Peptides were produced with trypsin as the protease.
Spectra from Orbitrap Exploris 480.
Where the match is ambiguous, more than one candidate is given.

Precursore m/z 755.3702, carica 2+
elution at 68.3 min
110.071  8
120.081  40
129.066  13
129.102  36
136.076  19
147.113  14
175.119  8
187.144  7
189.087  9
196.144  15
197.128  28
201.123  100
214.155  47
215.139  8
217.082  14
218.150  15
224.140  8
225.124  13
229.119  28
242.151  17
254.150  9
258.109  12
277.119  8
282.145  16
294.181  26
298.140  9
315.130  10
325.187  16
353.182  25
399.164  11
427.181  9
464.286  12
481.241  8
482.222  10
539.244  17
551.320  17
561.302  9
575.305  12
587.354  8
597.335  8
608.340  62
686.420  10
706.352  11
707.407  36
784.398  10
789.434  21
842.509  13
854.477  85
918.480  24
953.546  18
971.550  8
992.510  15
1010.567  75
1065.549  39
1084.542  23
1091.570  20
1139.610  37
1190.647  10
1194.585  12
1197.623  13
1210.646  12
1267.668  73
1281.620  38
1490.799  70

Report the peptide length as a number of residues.
It contains 13 residues.

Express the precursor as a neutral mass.
Taking the proton mass 1.00728 off the m/z and then multiplying by 2 gives 1508.726 Da.

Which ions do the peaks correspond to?
* 201.123 = a2
* 120.081 = imm F
* 1065.549 = y9
* 1281.620 = y11
* 229.119 = b2
* 918.480 = y8
* 789.434 = y7
* 218.150 = y2
* 575.305 = y5
* 1194.585 = y10
* 427.181 = b4-H2O
* 298.140 = b3-H2O

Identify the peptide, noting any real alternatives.
DISEFETLDELKA 99%